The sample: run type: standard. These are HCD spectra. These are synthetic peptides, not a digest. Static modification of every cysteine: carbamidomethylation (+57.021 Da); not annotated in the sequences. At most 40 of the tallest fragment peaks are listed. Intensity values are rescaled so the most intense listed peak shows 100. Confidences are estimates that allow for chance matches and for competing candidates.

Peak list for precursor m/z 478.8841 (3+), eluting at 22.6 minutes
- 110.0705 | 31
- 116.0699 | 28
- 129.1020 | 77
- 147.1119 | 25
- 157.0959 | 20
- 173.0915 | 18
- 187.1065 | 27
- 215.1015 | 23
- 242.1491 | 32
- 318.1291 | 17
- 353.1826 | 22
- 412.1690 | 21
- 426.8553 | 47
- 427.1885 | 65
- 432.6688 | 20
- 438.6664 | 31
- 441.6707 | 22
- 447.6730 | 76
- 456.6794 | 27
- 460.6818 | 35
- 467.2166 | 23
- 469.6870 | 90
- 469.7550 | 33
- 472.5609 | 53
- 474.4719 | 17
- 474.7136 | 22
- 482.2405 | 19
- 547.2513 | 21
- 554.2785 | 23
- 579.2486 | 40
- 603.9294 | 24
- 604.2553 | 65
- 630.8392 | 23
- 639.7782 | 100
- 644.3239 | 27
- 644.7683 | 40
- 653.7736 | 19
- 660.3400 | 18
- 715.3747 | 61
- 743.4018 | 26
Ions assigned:
- 110.0705: imm(H)
- 129.1020: a2
- 147.1119: y1
- 157.0959: b2
- 426.8553: y10^3
- 427.1885: y10^3 isotope
- 482.2405: y4
- 579.2486: b10^2
- 604.2553: y9^2
- 639.7782: y10^2
- 644.7683: b11^2
Best hit: GVAHQCYHGFMK
Assignment confidence: fairly confident, 90%
Lower-ranked matches: none close
Modifications: only the fixed ones | Chemical formula: C63H91N19O16S2 | Monoisotopic mass: 1433.6333 Da | Precursor error: -1.9 ppm | Order not fixed by the main ion series: G1-V2, H4-H8, G9-F10